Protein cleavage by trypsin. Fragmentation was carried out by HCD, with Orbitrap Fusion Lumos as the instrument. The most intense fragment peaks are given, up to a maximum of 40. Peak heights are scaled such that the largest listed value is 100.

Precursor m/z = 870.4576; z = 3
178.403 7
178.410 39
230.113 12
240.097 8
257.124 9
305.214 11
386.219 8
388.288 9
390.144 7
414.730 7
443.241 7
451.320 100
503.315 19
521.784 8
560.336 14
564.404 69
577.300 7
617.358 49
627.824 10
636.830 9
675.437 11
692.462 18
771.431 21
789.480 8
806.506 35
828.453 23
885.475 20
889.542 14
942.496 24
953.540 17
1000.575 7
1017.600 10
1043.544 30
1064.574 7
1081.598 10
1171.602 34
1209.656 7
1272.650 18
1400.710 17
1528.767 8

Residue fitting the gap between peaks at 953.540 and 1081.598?
The residue mass of glutamine (Q) is 128.059, which matches the gap of 128.058.

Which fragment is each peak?
  451.32 y1 +K[TMTpro]
  564.40 y2 +L
  692.46 y3 +Q
  806.51 y4 +N
  953.54 y5 +M[Oxidation]
  1081.60 y6 +Q
  1209.66 y7 +Q
  503.32 b2 +[TMTpro]-PT
  560.34 b3 +G
  617.36 b4 +G
  771.43 b6 +PG
  828.45 b7 +G
  885.48 b8 +G
  942.50 b9 +G
  1043.54 b10 +T
  1171.60 b11 +Q
  1272.65 b12 +T
  1400.71 b13 +Q
  1528.77 b14 +Q
  675.44 y3-NH3
  789.48 y4-NH3
  889.54 y5-CH4SO
  1017.60 y6-CH4SO
  1064.57 y6-NH3
  230.11 internal-TQ
  257.12 internal-QQ
  390.14 internal-QM[Oxidation]N
  305.21 whole tag

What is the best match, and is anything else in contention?
[TMTpro]-PTGGPGGGGTQTQQQM[Oxidation]NQLK[TMTpro] [0.99]

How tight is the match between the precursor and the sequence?
Expected m/z 870.4581; deviation -0.6 ppm.

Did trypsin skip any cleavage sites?
No, none.

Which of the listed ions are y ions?
y1, y2, y3, y4, y5, y6 and y7.

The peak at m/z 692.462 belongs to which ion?
Assignment for m/z 692.462: y3, i.e. the last 3 residues (QLK), charge 1+.